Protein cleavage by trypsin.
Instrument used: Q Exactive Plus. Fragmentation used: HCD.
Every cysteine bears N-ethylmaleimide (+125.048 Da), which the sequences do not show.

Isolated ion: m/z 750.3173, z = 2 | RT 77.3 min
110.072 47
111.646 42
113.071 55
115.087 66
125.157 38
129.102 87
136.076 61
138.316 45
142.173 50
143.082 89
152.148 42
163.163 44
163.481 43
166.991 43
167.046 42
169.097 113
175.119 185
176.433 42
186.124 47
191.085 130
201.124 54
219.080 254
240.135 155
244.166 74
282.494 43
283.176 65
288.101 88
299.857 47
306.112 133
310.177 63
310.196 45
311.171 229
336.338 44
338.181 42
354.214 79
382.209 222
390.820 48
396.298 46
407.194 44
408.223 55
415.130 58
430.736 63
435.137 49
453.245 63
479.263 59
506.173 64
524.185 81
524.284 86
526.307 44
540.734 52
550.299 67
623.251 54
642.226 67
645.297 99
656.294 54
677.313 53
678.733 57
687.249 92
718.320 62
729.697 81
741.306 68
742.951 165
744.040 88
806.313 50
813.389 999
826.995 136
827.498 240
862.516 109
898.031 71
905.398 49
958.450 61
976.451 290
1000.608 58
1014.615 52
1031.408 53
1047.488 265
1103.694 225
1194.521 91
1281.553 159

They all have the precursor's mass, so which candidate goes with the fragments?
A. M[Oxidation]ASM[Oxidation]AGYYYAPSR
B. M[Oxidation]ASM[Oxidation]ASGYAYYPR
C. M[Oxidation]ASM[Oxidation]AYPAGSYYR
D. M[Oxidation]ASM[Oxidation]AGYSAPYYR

The answer is C.

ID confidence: confident
Marked peaks: 175.12 (y1), 338.18 (y2), 645.30 (y5), 813.39 (y7), 407.19 (y7(2+)), 976.45 (y8), 1047.49 (y9), 1194.52 (y10), 1281.55 (y11), 219.08 (b2), 306.11 (b3), 524.19 (b5), 687.25 (b6), 958.45 (y8-H2O), 288.10 (b3-H2O), 435.14 (b4-H2O), 506.17 (b5-H2O), 623.25 (b6-CH4SO), 191.09 (a2), 718.32 (parent-CH4SO(2+)), 741.31 (parent-H2O(2+)), 169.10 (PA internal), 136.08 (imm. Y)